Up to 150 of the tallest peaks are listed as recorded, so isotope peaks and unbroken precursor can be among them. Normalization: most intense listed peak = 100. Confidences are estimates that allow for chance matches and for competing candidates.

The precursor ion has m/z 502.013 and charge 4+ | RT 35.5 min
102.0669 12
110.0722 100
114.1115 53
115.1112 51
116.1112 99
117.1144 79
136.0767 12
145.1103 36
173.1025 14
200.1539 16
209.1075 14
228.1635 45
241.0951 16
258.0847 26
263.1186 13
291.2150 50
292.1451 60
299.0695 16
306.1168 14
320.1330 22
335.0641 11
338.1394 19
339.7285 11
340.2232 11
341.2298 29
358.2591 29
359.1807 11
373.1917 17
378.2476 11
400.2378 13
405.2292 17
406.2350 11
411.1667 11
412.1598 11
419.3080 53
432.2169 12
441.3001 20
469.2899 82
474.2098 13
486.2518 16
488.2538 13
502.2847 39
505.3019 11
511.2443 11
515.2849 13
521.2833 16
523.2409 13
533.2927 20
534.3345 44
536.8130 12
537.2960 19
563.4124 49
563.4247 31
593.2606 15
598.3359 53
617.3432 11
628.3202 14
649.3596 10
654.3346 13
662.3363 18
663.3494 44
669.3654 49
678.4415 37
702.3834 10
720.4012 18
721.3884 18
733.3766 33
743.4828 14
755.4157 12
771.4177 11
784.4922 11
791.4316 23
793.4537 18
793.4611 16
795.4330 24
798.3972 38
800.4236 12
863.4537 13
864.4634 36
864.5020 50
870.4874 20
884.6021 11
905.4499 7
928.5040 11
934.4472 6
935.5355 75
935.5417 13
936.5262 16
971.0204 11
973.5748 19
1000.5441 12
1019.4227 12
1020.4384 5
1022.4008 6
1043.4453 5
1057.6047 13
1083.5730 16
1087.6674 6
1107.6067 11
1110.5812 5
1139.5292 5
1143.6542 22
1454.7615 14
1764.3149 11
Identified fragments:
110.0722: H immonium
114.1115: tag reporter
115.1112: tag reporter
116.1112: tag reporter
117.1144: tag reporter
145.1103: cleaved tag
291.2150: y1
292.1451: b1
339.7285: y3 2+
341.2298: b2-CH4SO
405.2292: b2
469.2899: b3-CH4SO
505.3019: a3
515.2849: b3-H2O
533.2927: b3
536.8130: y7 2+
563.4124: y2
598.3359: b4-CH4SO
628.3202: y9-NH3 2+
662.3363: b4
663.3494: y10-H2O 2+
678.4415: y3
733.3766: b5
793.4611: y4
864.5020: y5
935.5417: y6
1143.6542: y8
1454.7615: y11-H2O
Assignment: (itraq4)-M(ox)IQEAEAHAADDK(itraq4)K(itraq4) - very strong, 99%
Molecular formula: C76[13C]9H141N22[15N]3O28S; Calculated mass: 2004.0312 Da; Backbone bonds with an ion: 13 of 13; From protein: Chaperone protein DnaK (dnaK, B5ENA3); Organism: Acidithiobacillus ferrooxidans; Order taken from the database: none

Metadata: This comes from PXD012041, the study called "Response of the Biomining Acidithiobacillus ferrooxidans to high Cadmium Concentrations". Sample species: Acidithiobacillus ferrooxidans ATCC 53993. The sample: strain: ATCC 53993; material: cells; itraq mix: control (114), adapted to 100 mM CdSO4 (115), 60 min shock in 75 mM CdSO4 (116). Digestion: trypsin. Spectra from TripleTOF 5600.